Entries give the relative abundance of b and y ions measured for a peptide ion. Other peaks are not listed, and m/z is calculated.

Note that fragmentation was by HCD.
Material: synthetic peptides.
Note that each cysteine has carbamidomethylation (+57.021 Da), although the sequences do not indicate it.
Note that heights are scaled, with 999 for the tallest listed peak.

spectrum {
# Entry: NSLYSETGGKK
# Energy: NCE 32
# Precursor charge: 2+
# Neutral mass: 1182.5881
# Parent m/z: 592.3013
m/z (Th),Height,Ion
147.113,60,y1
202.082,289,b2
275.208,27,y2
315.166,324,b3
332.229,21,y3
389.251,40,y4
435.222,56,y8^2+
478.230,21,b4
490.298,123,y5
491.764,88,y9^2+
535.280,134,y10^2+
619.341,87,y6
706.373,565,y7
869.436,999,y8
982.520,314,y9
1069.552,38,y10
}

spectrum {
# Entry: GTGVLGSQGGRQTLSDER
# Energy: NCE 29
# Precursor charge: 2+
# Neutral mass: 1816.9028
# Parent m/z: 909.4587
m/z (Th),Height,Ion
175.119,149,y1
216.098,12,b3
304.162,999,y2
315.166,34,b4
428.250,19,b5
506.221,33,y4
752.379,17,y14^2+
830.424,16,y16^2+
848.411,27,y7
970.506,32,b11
1514.756,559,b16
1643.798,58,b17
}

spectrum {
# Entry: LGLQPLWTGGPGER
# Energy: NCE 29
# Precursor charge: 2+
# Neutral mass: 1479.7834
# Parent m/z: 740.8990
m/z (Th),Height,Ion
171.113,68,b2
175.119,34,y1
284.197,133,b3
304.162,13,y2
412.255,144,b4
458.236,29,y4
509.308,20,b5
515.257,30,y5
535.275,108,y10^2+
572.279,110,y6
599.304,16,y11^2+
622.392,20,b6
673.326,203,y7
808.472,25,b7
859.406,176,y8
972.490,60,y9
1069.542,999,y10
1197.601,36,y11
1367.707,9,y13
}

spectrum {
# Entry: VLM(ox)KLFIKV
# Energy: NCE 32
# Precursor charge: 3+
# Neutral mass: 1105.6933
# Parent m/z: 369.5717
m/z (Th),Height,Ion
118.086,193,y1
213.160,101,b2
246.181,999,y2
359.265,192,y3
360.195,52,b3
447.778,123,y7^2+
495.314,32,b8^2+
504.320,90,y8^2+
506.334,254,y4
619.418,243,y5
747.513,367,y6
894.548,57,y7
}

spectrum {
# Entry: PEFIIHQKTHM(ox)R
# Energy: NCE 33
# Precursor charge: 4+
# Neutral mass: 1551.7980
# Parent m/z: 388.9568
m/z (Th),Height,Ion
175.119,411,y1
227.103,885,b2
230.110,38,y3^2+
280.634,32,y4^2+
318.496,166,y7^3+
322.154,114,y2
344.682,63,y5^2+
356.191,72,y8^3+
369.203,113,b6^2+
374.171,999,b3
393.885,35,y9^3+
408.711,64,y6^2+
411.224,30,b10^3+
433.232,38,b7^2+
442.908,48,y10^3+
477.240,756,y7^2+
487.255,322,b4
533.782,252,y8^2+
560.261,213,y4
590.324,185,y9^2+
600.339,41,b5
616.333,53,b10^2+
663.859,33,y10^2+
688.356,219,y5
737.398,42,b6
816.414,238,y6
953.473,26,y7
}

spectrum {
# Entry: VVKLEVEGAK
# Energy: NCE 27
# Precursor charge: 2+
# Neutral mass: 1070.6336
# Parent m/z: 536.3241
m/z (Th),Height,Ion
147.113,50,y1
199.144,170,b2
218.150,9,y2
275.171,68,y3
327.239,32,b3
404.214,31,y4
427.753,3,b8^2+
437.256,999,y8^2+
440.323,78,b4
486.790,255,y9^2+
503.282,72,y5
569.366,22,b5
632.325,208,y6
668.434,11,b6
745.409,527,y7
797.477,19,b7
854.498,9,b8
873.504,551,y8
925.535,18,b9
972.572,39,y9
}